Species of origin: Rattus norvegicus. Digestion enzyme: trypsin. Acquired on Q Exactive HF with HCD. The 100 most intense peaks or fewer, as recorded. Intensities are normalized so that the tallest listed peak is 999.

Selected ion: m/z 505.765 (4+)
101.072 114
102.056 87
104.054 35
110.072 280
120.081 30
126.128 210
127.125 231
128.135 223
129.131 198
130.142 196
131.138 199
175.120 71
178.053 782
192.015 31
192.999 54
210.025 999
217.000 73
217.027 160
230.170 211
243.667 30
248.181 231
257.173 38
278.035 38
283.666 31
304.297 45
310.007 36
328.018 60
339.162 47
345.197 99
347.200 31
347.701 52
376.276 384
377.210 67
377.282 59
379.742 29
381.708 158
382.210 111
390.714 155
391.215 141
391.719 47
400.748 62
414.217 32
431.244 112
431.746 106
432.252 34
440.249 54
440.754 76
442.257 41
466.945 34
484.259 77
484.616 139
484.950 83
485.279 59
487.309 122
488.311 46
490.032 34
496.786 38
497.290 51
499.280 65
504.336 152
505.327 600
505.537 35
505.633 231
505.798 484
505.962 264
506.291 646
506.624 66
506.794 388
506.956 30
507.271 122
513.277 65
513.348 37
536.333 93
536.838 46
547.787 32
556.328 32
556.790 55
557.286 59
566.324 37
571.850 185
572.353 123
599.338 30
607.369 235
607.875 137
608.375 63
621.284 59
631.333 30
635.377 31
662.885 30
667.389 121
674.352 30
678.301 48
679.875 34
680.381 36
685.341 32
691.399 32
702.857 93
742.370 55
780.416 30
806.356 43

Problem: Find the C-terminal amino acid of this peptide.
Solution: K (lysine).

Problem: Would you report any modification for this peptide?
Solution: Yes. To report: a TMT 6/10/11-plex tag on the N-terminus, oxidation on M10 and a TMT 6/10/11-plex tag on K12.

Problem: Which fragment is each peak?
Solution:
  376.276 y1 +K[TMT6plex]
  780.416 y4 +EM[Oxidation]Q
  390.714 y4^2
  513.277 b6^2
  556.790 b7^2 +S
  414.217 b8^3 +Q
  685.341 b9^2 +E
  487.309 y2-17
  381.708 y4-18^2
  547.787 b7-18^2
  101.072 Imm-Q
  102.056 Imm-E
  104.054 Imm-M
  110.072 Imm-H
  230.170 cleaved tag
  126.128 reporter
  127.125 reporter
  128.135 reporter
  129.131 reporter
  130.142 reporter
  131.138 reporter
  377.282 y1 M+1
  382.210 y4-18^2 M+1
  391.215 y4^2 M+1
  391.719 y4^2 M+2
  488.311 y2-17 M+1

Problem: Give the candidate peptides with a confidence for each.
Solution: [TMT6plex]-RMEELHSQEM[Oxidation]QK[TMT6plex]
Match confidence: 99%
Other possibilities: nothing close

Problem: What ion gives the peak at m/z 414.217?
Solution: m/z: 414.217 | Ion: b8^3 | Description: the first 8 residues (RMEELHSQ), charge 3+